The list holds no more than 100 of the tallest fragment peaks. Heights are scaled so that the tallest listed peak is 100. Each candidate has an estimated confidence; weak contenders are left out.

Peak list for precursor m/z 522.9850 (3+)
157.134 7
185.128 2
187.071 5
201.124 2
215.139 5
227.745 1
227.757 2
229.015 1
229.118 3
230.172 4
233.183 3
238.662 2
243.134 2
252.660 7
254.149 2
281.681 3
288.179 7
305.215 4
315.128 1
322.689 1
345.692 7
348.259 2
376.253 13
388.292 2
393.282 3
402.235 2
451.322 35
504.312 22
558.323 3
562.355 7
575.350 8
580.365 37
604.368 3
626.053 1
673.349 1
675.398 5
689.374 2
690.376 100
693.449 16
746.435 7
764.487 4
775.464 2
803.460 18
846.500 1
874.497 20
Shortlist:
#1 (+304.21)-AQADLALEK(+304.21): confident
Modifications: a TMTpro tag on the N-terminus and a TMTpro tag on K9; Chemical formula: C57[13C]14H121N13[15N]4O21; Calculated monoisotopic mass: 1565.9274 Da; Precursor error: +3.7 ppm; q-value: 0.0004; Taxon: Homo sapiens
Assigned peaks: {"internal LA-CO": 157.134, "internal LA": 185.128, "internal AD": 187.071, "internal DL-CO": 201.124, "internal LE-CO": 215.139, "internal DL": 229.118, "internal LE": 243.134, "y2-H2O++": 281.681, "tag ion": 305.215, "a1": 348.259, "b1": 376.253, "y1": 451.322, "b2": 504.312, "b3-NH3": 558.323, "y2-H2O": 562.355, "b3": 575.350, "y2": 580.365, "b4-NH3": 673.349, "b4": 690.376, "y3": 693.449, "y4": 764.487, "a5": 775.464, "b5": 803.460, "a6": 846.500, "b6": 874.497}

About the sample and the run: This one is from Homo sapiens. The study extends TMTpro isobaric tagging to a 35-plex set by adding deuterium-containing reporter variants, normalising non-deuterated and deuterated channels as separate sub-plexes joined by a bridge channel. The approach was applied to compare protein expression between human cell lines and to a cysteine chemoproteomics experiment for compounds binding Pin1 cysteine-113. Recorded for this sample: material: cells. The proteins were cleaved with trypsin. Fragmentation was done with HCD.